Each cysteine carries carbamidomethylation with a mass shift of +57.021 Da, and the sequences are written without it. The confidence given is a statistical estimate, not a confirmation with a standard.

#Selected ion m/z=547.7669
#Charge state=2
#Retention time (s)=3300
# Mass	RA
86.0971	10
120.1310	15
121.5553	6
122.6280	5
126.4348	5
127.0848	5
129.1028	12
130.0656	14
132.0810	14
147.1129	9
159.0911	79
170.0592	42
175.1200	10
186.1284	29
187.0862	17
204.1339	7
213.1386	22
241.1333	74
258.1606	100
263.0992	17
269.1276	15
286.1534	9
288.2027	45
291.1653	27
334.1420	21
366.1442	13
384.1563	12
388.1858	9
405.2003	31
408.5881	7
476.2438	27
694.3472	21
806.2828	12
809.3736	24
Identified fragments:
m/z 147.1129: y1
m/z 204.1339: y2
m/z 291.1653: y3
m/z 476.2438: y5
m/z 694.3472: y7
m/z 809.3736: y8
m/z 286.1534: b2
m/z 129.1028: y1-H2O
m/z 388.1858: y4-NH3
m/z 258.1606: a2
m/z 263.0992: internal-DF
m/z 159.0911: Imm-W
Candidate sequences:
- WVDFAANSGK | 99%
Modified residues: none; Formula: C50H71N13O15; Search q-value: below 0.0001; Source protein: Oligoendopeptidase F, putative (SPD_1571, A0A0H2ZPT7); Organism: Streptococcus pneumoniae; Precursor neutral mass: 1093.519 Da; Order taken from the database: W1-V2, F4-A5, A6-N7

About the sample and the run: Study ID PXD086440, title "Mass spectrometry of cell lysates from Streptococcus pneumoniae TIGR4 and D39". The study covers Streptococcus pneumoniae TIGR4 and Streptococcus pneumoniae D39. Filtered lysates separated on Superdex 75 SEC; fractions 4-5 concentrated (10 kDa cutoff), run on 12% SDS-PAGE, Coomassie-stained bands excised and trypsin-digested; LC-MS/MS on Q Exactive HF. Digestion of the proteins employed trypsin. What were the spectra measured on? Q Exactive HF.